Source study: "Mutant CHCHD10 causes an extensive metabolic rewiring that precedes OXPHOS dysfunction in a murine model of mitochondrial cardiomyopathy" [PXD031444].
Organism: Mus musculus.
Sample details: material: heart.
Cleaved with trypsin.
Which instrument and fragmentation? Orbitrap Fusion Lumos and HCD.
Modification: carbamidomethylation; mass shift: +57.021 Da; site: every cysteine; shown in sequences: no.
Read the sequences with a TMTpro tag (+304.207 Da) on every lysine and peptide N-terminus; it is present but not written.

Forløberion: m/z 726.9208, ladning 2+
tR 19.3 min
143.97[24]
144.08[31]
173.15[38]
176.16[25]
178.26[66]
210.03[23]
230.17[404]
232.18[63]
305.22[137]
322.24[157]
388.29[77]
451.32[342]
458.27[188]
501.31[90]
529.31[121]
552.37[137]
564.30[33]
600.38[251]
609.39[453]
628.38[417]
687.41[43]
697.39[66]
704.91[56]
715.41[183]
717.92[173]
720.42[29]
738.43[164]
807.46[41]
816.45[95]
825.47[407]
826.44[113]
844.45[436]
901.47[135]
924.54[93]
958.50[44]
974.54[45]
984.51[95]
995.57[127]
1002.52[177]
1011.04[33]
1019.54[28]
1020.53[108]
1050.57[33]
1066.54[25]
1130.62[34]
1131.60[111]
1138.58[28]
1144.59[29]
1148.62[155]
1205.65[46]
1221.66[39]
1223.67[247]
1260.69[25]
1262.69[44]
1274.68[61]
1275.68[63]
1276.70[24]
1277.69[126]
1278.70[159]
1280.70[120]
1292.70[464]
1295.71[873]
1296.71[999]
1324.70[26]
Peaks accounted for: y1 451.32; y2 552.37; y3 609.39; y4 738.43; y5 825.47; y6 924.54; y7 995.57; b1 458.27; b2 529.31; b3 628.38; b4 715.41; b5 844.45; b6 901.47; b7 1002.52; y4-H2O 720.42; y5-H2O 807.46; b4-H2O 697.39; b5-H2O 826.44; b7-H2O 984.51; a2 501.31; a3 600.38; a4 687.41; a5 816.45; precursor-H2O^2 717.92; whole tag 305.22
Sequence: H[Oxidation]AVSEGTK [90%]
PTMs: oxidation on H1
Formula: C50[13C]14H107N13[15N]4O20
Precursor error: +2.8 ppm
Share of listed intensity explained: 48%